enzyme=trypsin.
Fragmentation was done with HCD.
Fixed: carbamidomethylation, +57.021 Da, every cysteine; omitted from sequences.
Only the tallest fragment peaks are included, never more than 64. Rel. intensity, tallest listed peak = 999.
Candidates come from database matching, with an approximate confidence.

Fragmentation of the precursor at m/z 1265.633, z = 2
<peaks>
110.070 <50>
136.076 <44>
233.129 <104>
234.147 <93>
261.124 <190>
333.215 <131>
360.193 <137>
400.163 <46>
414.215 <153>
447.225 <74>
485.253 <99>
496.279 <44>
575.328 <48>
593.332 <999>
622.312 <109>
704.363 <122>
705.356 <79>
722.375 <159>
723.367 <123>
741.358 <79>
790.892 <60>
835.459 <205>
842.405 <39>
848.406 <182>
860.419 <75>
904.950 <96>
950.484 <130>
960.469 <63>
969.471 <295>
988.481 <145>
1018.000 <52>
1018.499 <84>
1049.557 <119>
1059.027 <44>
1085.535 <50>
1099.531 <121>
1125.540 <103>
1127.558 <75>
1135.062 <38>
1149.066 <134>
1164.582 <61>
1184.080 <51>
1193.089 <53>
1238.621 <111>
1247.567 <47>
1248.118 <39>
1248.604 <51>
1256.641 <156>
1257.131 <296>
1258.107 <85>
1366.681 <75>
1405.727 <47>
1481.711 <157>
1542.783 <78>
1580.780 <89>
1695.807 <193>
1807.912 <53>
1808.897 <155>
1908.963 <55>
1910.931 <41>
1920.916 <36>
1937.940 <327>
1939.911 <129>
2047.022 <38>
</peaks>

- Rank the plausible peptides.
  1) LYHAHTHQHLQDVDIEPYVSK | 0.99

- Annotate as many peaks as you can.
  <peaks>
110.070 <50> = imm H
136.076 <44> = imm Y
233.129 <104> = int(PY-28)
234.147 <93> = y2
261.124 <190> = int(PY)
333.215 <131> = y3
360.193 <137> = int(PYV)
400.163 <46> = ?
414.215 <153> = b3
447.225 <74> = int(PYVS)
485.253 <99> = b4
496.279 <44> = y4
575.328 <48> = ?
593.332 <999> = y5
622.312 <109> = b5
704.363 <122> = y6-18
705.356 <79> = b6-18
722.375 <159> = y6
723.367 <123> = b6
741.358 <79> = b12^2
790.892 <60> = b13^2
835.459 <205> = y7
842.405 <39> = b7-18
848.406 <182> = b14^2
860.419 <75> = b7
904.950 <96> = b15^2
950.484 <130> = y8
960.469 <63> = b16-18^2
969.471 <295> = b16^2
988.481 <145> = b8
1018.000 <52> = b17^2
1018.499 <84> = b17^2 M+1
1049.557 <119> = y9
1059.027 <44> = y18^2
1085.535 <50> = ?
1099.531 <121> = b18^2
1125.540 <103> = b9
1127.558 <75> = y19^2
1135.062 <38> = ?
1149.066 <134> = b19^2
1164.582 <61> = y10
1184.080 <51> = ?
1193.089 <53> = ?
1238.621 <111> = b10
1247.567 <47> = ?
1248.118 <39> = ?
1248.604 <51> = ?
1256.641 <156> = ?
1257.131 <296> = p-17^2
1258.107 <85> = ?
1366.681 <75> = b11
1405.727 <47> = y12
1481.711 <157> = b12
1542.783 <78> = y13
1580.780 <89> = b13
1695.807 <193> = b14
1807.912 <53> = y15
1808.897 <155> = b15
1908.963 <55> = y16
1910.931 <41> = ?
1920.916 <36> = b16-17
1937.940 <327> = b16
1939.911 <129> = ?
2047.022 <38> = ?
</peaks>

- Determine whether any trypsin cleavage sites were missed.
  Zero.

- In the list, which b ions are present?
  b3, b4, b5, b6, b7, b8, b9, b10, b11, b12, b13, b14, b15, b16, b17, b18 and b19.